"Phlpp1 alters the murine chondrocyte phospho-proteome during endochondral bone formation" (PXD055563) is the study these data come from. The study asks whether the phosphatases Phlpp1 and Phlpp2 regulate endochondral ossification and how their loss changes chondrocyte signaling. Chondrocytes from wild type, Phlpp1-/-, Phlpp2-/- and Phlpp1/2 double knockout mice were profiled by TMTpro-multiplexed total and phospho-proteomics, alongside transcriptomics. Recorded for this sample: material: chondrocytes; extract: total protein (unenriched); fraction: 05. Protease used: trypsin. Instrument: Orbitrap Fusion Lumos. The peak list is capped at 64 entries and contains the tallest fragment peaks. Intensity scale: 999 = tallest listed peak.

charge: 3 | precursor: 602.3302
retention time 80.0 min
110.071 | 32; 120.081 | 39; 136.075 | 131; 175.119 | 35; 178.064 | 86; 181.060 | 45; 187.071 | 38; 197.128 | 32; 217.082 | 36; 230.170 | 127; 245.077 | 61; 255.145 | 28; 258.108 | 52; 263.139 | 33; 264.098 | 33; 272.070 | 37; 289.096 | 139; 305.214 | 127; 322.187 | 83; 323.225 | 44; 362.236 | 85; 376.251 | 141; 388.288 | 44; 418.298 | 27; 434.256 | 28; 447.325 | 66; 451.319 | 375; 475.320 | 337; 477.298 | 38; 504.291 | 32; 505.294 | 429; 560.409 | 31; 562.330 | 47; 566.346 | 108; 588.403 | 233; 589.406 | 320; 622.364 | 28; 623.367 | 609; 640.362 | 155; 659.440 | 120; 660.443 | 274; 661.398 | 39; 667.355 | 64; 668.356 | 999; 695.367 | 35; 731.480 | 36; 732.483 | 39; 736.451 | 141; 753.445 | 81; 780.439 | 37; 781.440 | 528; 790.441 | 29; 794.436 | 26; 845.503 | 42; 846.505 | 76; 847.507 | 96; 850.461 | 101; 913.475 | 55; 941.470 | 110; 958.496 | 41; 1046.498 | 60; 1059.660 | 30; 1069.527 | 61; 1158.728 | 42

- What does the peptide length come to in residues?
  Number of residues: 10.

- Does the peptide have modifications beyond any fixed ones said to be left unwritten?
  Yes, the peptide has a TMTpro tag on the N-terminus, carbamidomethylation on C5 and a TMTpro tag on K10.

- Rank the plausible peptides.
  1) [TMTpro]-AEYLC[Carbamidomethyl]QIGDK[TMTpro]	confident, 99%

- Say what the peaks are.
  y1 (451.319), y2 (566.346), y3 (623.367), y4 (736.451), b1 (376.251), b2 (505.294), b3 (668.356), b4 (781.440), b5 (941.470), b6 (1069.527), y5-H2O (846.505), a2 (477.298), a3 (640.362), a4 (753.445), a5 (913.475), internal C[Carbamidomethyl]Q (289.096), imm. Y (136.075), whole tag (305.214)